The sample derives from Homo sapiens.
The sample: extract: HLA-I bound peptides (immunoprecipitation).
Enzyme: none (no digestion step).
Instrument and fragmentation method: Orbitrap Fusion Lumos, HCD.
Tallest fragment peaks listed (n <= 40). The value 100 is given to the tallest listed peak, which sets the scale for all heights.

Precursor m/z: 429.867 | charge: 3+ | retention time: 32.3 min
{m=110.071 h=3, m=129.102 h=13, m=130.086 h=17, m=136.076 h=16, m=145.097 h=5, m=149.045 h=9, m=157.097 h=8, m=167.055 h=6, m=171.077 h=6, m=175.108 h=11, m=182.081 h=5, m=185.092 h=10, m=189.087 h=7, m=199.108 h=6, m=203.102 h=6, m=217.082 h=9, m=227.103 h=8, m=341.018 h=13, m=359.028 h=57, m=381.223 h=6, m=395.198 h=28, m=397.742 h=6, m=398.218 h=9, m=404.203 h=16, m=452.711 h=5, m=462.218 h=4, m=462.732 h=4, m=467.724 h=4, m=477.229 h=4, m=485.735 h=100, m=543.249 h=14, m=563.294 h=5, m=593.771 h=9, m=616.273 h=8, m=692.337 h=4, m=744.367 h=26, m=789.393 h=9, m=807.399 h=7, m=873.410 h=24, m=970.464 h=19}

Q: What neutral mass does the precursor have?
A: Applying (m/z − 1.00728) × 3 yields 1286.579 Da.

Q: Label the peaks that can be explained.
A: y1 182.081, y4 616.273, y5 744.367, y6 873.410, y7 970.464, y7++ 485.735, y8++ 543.249, y9++ 593.771, b2 203.102, b2-H2O 185.092, a2 175.108, int(TD-CO) 189.087, int(PE-CO) 199.108, int(TD) 217.082, int(PE) 227.103, int(KRYD) 563.294, int(PEKRYD) 789.393, immonium Y 136.076

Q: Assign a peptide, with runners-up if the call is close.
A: TTDPEKRYDY (prob. 99%)

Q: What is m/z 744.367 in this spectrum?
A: m/z 744.367 corresponds to y5, i.e. the last 5 residues (KRYDY), charge 1+.